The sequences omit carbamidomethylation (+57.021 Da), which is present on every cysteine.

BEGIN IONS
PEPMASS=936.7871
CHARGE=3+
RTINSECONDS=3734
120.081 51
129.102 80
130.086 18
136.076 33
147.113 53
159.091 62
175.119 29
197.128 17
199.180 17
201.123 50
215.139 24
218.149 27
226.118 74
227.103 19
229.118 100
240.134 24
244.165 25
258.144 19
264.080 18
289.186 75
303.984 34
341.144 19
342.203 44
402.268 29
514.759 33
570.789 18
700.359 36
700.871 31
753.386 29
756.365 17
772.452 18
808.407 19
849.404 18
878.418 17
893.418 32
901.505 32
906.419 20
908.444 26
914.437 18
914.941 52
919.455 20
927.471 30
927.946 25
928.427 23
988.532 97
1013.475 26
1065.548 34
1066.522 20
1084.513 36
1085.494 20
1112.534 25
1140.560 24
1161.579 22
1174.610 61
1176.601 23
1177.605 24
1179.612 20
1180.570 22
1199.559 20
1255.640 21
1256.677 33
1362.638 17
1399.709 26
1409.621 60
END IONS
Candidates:
1) VELFFKDDAN[Deamidated]NDPQWSEEQLIAAK - 0.60
2) VELFFKDDANN[Deamidated]DPQWSEEQLIAAK - 0.25
The doubt is over which residue is modified.
Protein match: Bifunctional phosphoribosylaminoimidazole carboxylase/phosphoribosylaminoimidazole succinocarboxamide synthetase (PAICS, P22234) | Position in protein: 126-149
Marked peaks (best match):
m/z 229.118: b2
m/z 988.532: y9
m/z 129.102: y1-H2O
m/z 289.186: y3
m/z 226.118: int(PQ)
m/z 159.091: Imm-W
m/z 1174.610: y10
m/z 1409.621: b12
m/z 147.113: y1
m/z 120.081: Imm-F
m/z 201.123: a2
m/z 342.203: b3
m/z 700.359: y12(2+)
m/z 901.505: y8
m/z 402.268: y4
m/z 218.149: y2
m/z 1399.709: y12
m/z 1180.570: b10
m/z 341.144: int(DPQ)
m/z 130.086: y1-NH3
m/z 772.452: y7

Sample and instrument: Source species: Homo sapiens. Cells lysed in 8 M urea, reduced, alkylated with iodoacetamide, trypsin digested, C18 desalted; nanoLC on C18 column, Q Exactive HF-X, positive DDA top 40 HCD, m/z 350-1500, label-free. Experimental condition: strain: RD cell line; EV-A71 strain H; material: cells; medium: DMEM with 2% FBS; treatment: EV-A71 infection + vehicle (PBS); dose: MOI 0.01; time: 24 h. The proteins were cleaved with trypsin. Dissociation method: HCD.